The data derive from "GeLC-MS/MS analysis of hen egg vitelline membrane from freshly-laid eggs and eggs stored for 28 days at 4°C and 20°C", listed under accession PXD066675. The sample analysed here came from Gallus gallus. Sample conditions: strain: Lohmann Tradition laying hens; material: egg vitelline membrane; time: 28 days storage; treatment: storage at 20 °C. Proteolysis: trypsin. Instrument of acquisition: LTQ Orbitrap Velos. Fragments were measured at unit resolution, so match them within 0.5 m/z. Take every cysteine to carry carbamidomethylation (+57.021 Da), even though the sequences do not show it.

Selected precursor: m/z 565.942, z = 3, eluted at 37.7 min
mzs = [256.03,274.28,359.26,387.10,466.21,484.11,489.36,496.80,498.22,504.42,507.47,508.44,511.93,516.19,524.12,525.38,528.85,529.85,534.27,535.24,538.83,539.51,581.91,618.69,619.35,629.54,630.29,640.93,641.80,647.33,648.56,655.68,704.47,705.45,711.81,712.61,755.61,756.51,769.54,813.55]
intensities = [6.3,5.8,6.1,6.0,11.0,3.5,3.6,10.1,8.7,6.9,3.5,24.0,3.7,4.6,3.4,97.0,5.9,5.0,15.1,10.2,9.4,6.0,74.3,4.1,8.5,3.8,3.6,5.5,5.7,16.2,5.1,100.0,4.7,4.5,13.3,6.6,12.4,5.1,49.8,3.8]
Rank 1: ASDLFLGSM[Oxidation]EPSRNR (firm, 99%)
Mods: oxidation on M9 | Molecular formula: C70H114N22O25S | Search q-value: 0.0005 | Measured neutral mass: 1694.804 Da | Order taken from the database: A1-S2, S8-R15
Fragment annotation:
- y8(2+), 496.80
- y9(2+), 525.38
- y10(2+), 581.91
- y11(2+), 655.68
- y12(2+), 711.81
- y13(2+), 769.54
- b3, 274.28
- b6, 647.33
- b3-H2O, 256.03
- a6, 619.35
- b5 or b10(2+), 534.27